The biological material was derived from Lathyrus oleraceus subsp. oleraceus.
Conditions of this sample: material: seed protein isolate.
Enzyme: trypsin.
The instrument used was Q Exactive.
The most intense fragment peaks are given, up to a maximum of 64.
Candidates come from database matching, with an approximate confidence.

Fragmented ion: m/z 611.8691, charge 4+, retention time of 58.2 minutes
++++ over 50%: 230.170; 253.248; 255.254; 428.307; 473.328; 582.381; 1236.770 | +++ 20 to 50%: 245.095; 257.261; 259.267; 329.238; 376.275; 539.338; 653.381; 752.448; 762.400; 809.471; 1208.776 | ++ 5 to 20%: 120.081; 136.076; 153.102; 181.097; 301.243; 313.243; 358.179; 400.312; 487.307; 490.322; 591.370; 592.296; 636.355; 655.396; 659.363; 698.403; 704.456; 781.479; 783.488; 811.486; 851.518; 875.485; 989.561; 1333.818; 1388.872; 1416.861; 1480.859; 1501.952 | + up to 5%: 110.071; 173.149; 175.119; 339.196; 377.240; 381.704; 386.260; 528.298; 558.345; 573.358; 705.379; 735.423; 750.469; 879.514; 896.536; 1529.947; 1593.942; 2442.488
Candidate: (tmt)-VVPGPAEK(tmt)PM(ox)IVVNYK(tmt) 99%
Elemental formula: C105[13C]12H193N22[15N]3O28S
Mass error: -0.3 ppm
Intensity explained: 61%
Source protein: Heat shock protein hsp70 (hsp70, Q40980)
Stretches of unproven order: P3-G4, P5-A6
Labelled peaks: {"1236.770": "b8+", "230.170": "intact tag", "428.307": "b2+", "582.381": "b4+", "376.275": "y1+", "329.238": "b1+", "653.381": "y3+", "245.095": "PM(ox) internal", "752.448": "y4+", "1208.776": "a8+", "539.338": "y2+", "809.471": "PGPAEK(tmt) internal", "301.243": "a1+", "1480.859": "b10+", "1501.952": "y9-CH4SO+", "1416.861": "b10-CH4SO+", "655.396": "PAEK(tmt) internal", "358.179": "PM(ox)I internal", "851.518": "y5+", "487.307": "EK(tmt) internal", "400.312": "a2+", "636.355": "y3-NH3+", "136.076": "Imm-Y", "1333.818": "b9+", "735.423": "y4-NH3+", "879.514": "b7+", "558.345": "AEK(tmt) internal", "1529.947": "b11-CH4SO+", "1593.942": "b11+", "896.536": "b13++", "750.469": "b6+"}
Probably co-isolated: (tmt)-SM(ox)QIGLINMEPK(tmt), charge 3, m/z 612.35; its peaks: y2+ 473.328, b3+ 592.296, b4+ 705.379, b5+ 762.400, b6+ 875.485